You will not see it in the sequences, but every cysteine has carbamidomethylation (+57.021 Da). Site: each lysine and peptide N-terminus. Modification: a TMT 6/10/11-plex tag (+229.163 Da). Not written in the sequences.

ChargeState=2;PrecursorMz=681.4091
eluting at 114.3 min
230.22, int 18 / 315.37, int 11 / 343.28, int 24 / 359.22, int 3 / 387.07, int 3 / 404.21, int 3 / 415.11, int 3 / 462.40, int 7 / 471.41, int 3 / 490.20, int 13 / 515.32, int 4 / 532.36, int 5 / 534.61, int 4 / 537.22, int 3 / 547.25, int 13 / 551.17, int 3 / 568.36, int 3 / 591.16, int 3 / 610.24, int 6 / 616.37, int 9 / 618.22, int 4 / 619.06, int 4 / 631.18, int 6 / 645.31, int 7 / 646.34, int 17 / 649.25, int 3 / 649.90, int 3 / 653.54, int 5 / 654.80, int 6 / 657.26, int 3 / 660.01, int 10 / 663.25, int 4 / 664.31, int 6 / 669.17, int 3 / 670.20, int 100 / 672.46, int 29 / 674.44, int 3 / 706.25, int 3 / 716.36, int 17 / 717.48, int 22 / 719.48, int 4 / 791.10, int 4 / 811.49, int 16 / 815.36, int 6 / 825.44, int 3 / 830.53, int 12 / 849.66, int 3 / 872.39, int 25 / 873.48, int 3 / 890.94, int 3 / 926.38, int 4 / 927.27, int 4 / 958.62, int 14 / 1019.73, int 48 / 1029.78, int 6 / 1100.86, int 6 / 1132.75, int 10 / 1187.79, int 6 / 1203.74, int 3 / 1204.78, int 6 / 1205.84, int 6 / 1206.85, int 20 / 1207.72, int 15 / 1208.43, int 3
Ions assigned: 404.21 y4 | 532.36 y5 +Q | 645.31 y6 +L | 716.36 y7 +A | 815.36 y8 +V | 872.39 y9 +G | 1019.73 y10 +F | 343.28 b1 +L | 490.20 b2 +F | 547.25 b3 +G | 646.34 b4 +V | 717.48 b5 +A | 830.53 b6 +L | 958.62 b7 +Q | 1029.78 b8 +A | 1187.79 b10 +AS | 515.32 y5-NH3 | 315.37 a1 | 462.40 a2 | 672.46 p-H2O++ | 873.48 y9 13C
Match: LFGVALQAASR
Confidence: 0.99
Share of listed intensity explained: 47%; Bonds covered: 9 of 10; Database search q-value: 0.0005; Source protein: Myotubularin-related protein 2 (PAPYR_3456, A0ABQ8UMM0); Neutral mass: 1360.804 Da; Residues the ladder does not order: A9-S10

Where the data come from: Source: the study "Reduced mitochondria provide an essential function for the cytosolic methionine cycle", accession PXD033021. This sample is of Paratrimastix pyriformis origin. The sample: material: cells; tmt channels: differential centrifugation subcellular fractions (LOPIT). Protease for the digest: trypsin. Fragment spectra were generated by CID and measured on Orbitrap Fusion. Fragment tolerance: 0.5 m/z.